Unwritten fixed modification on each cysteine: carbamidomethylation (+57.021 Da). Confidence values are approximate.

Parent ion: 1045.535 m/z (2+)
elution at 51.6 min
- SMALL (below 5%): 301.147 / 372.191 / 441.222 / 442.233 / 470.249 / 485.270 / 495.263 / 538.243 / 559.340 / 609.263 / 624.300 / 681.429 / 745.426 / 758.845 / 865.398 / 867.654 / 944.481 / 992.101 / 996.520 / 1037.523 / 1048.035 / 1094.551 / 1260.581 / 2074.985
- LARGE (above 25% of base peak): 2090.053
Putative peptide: LGGDVAQAANVDYAWELIGK
P(correct): 60%
Precursor neutral mass: 2089.055 Da
Fragment annotation:
- precursor, 2090.053
- y9, 1094.551
- b7-17, 624.300
- b6-18, 495.263
- y5, 559.340
- b5, 442.233
- b11, 996.520
- y6, 745.426

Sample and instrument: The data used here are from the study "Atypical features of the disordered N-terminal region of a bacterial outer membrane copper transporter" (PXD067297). The sample was obtained from Caulobacter vibrioides NA1000. Experimental condition: strain: NA1000; medium: PYE. Proteins were subjected to digestion with trypsin. The instrument used was timsTOF Pro.